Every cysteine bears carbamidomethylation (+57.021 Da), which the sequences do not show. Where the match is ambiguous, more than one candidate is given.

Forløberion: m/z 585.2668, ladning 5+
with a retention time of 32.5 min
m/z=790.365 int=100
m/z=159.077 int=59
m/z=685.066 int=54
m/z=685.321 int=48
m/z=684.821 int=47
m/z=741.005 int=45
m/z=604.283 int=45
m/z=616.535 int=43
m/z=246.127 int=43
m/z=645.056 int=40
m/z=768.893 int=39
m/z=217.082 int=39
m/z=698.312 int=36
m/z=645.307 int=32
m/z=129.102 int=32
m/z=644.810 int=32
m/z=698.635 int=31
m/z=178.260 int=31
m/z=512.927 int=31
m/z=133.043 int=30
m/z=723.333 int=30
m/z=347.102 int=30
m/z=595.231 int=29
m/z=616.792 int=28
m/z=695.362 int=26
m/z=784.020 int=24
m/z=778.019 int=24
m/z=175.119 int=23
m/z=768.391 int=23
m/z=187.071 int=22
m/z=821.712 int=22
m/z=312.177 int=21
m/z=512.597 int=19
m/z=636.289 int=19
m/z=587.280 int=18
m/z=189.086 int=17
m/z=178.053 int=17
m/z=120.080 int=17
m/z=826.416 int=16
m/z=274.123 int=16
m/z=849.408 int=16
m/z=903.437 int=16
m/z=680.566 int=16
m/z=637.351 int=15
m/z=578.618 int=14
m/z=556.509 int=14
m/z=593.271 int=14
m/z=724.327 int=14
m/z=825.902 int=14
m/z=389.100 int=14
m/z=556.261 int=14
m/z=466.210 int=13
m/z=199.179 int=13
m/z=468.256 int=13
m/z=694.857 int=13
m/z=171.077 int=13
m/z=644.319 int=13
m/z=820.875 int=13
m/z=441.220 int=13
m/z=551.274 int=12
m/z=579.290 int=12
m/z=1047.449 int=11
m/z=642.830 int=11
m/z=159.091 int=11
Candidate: DACIIEKGEEHCGHLIEAHKECMR
Estimated confidence: high
Mods: only the fixed ones | Molecular formula: C119H192N38O40S4 | Calculated monoisotopic mass: 2921.3041 Da | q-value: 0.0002 | Source protein: Cytochrome c oxidase copper chaperone (Cox17, P56394) | Residues: 34-57 | Neutral mass: 2921.298 Da
Annotated peaks: {"175.119": "y1+", "595.231": "y4+", "723.333": "y5+", "466.210": "y7++", "587.280": "y9++", "820.875": "y13++", "593.271": "y14+++", "636.289": "y15+++", "698.312": "y17+++", "741.005": "y18+++", "784.020": "y19+++", "821.712": "y20+++", "187.071": "b2+", "347.102": "b3+", "159.077": "a2+", "133.043": "Imm-C(cam)"}

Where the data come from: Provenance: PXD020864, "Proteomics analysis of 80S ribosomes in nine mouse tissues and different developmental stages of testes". Organism(s): Mus musculus. Sample details: material: kidney; time: adult; extract: 80S ribosome (monosome) proteins. The peptides come from proteins digested with trypsin. MS2 spectra: HCD, acquired on Orbitrap Fusion Lumos.